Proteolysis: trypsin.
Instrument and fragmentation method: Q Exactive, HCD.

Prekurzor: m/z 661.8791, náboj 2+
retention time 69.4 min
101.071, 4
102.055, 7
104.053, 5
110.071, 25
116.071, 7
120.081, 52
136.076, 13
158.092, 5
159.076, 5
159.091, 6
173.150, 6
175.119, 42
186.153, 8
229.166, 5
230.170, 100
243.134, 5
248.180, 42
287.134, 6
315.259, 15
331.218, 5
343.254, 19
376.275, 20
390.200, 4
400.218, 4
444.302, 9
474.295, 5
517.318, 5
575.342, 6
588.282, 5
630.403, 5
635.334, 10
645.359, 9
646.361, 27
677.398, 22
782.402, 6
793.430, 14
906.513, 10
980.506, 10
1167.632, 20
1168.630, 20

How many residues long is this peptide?
The peptide has 9 residues.

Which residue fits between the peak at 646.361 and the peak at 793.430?
Gap 147.069: phenylalanine (F), residue mass 147.068.

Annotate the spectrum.
| m/z | ion |
|---|---|
| 175.119 | y1 |
| 677.398 | y5 |
| 980.506 | y8 |
| 343.254 | b1 |
| 444.302 | b2 |
| 646.361 | b4 |
| 793.430 | b5 |
| 906.513 | b6 |
| 158.092 | y1-NH3 |
| 287.134 | y2-NH3 |
| 400.218 | y3-NH3 |
| 315.259 | a1 |
| 102.055 | E immonium |
| 120.081 | F immonium |
| 230.170 | intact tag |

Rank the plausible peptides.
[+229.1629]-ITSDFLLER 0.99

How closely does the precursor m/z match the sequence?
The calculated value is m/z 661.8795, and the resulting error is -0.6 ppm.